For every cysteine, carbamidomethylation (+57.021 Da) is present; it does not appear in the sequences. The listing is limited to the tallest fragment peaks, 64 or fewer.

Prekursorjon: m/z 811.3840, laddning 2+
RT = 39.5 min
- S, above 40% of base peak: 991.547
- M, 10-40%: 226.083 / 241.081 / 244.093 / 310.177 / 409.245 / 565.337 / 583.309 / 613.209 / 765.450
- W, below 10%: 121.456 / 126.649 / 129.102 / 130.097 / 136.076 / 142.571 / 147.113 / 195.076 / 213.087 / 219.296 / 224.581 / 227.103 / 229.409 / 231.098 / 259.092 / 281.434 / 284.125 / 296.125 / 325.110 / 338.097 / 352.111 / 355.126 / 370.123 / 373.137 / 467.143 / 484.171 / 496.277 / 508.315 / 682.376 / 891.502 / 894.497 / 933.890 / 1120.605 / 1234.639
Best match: EEENEPESLGVVYK
Reliability: 99%
Modified residues: none
Elemental formula: C70H108N16O28
Precursor error: +1.0 ppm
Matched intensity: 86%
Protein: E3 ubiquitin-protein ligase RNF113A (RNF113A, O15541)
Organism: Homo sapiens
Order taken from the database: S8-L9
Ions assigned:
129.102,y1-H2O
136.076,Y immonium
147.113,y1
226.083,EN-H2O internal
227.103,EP internal
231.098,a2
241.081,b2-H2O
244.093,EN internal
259.092,b2
310.177,y2
355.126,EEN-H2O internal
370.123,b3-H2O
373.137,EEN internal
409.245,y3
484.171,b4-H2O
496.277,y9²⁺
508.315,y4
565.337,y5
583.309,PESLGV internal
613.209,b5-H2O
765.450,y7
894.497,y8
991.547,y9
1120.605,y10
1234.639,y11

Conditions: The sample analysed here came from Homo sapiens. Fragmentation used: HCD.